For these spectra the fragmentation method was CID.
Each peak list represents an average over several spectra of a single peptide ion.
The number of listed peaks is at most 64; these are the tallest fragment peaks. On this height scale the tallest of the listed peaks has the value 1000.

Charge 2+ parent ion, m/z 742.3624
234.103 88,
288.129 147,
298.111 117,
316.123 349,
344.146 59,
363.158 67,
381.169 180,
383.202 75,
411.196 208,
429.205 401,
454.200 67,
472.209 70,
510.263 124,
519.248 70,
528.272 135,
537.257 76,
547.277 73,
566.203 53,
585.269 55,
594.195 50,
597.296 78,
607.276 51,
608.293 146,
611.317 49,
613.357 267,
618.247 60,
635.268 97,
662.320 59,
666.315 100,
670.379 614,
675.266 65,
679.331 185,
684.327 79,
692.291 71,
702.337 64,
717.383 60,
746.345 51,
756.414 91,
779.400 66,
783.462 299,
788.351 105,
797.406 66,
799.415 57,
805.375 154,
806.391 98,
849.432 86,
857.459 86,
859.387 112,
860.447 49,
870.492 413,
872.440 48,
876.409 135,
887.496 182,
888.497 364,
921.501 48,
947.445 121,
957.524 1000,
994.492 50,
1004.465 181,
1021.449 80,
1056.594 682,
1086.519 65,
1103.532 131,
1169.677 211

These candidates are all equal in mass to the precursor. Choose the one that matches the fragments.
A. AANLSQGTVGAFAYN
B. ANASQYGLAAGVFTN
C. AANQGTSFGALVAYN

(B)
Series b and y, matched ions: 1 for A, 15 for B and 0 for C.

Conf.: secure
Fragment matches: y2 (234.103), b4 (344.146), y3-H2O (363.158), y3 (381.169), b5-H2O (454.200), b5 (472.209), y5-H2O (519.248), y5 (537.257), a6 (607.276), y6 (608.293), b6-NH3 (618.247), b6 (635.268), b7-NH3 (675.266), y7 (679.331), b7 (692.291), b8-NH3 (788.351), b8 (805.375), b8 M+1 (806.391), y9 (849.432), b9-NH3 (859.387), b9 (876.409), b10 (947.445), y10-H2O (994.492), b11 (1004.465), b12-NH3 (1086.519), b12 (1103.532)